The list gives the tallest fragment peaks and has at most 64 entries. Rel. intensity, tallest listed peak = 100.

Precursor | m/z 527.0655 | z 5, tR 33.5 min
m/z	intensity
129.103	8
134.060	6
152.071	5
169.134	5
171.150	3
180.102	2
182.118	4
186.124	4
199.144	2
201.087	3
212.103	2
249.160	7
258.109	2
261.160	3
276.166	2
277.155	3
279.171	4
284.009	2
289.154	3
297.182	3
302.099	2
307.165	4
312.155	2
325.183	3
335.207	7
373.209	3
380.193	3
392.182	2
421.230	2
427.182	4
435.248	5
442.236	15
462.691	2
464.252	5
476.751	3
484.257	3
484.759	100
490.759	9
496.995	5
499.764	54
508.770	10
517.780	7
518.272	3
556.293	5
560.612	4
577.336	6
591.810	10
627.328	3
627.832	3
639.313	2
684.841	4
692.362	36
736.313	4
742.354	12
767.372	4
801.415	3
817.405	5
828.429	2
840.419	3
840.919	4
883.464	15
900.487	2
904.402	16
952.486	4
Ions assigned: 373.21 -> y3 +PEK | 883.46 -> y7 | 442.24 -> y7²⁺ | 556.29 -> y9²⁺ +EV | 591.81 -> y10²⁺ +A | 627.33 -> y11²⁺ +A | 684.84 -> y12²⁺ +D | 742.35 -> y13²⁺ +D | 840.42 -> y15²⁺ +PV | 560.61 -> y15³⁺ | 186.12 -> b2 +GK | 952.49 -> b9 | 476.75 -> b9²⁺ | 129.10 -> y1-H2O | 380.19 -> b4-NH3 | 627.83 -> y11²⁺ M+1 | 840.92 -> y15²⁺ M+1
Best candidate: GKPNIGQEQPVDDAAEVPQREPEK (confidence 90%)
Modifications: none | Calculated monoisotopic mass: 2630.2936 Da | From protein: Protein OS-9 (OS9, Q13438) | Location: 379-402 | Species: Homo sapiens | Residues whose order the peaks leave open: G1-K2, P3-Q9, P10-V11, E16-V17, P18-E21, P22-K24

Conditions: In terms of species, the sample is from Homo sapiens. The proteins were cleaved with trypsin. Ion dissociation was performed by HCD.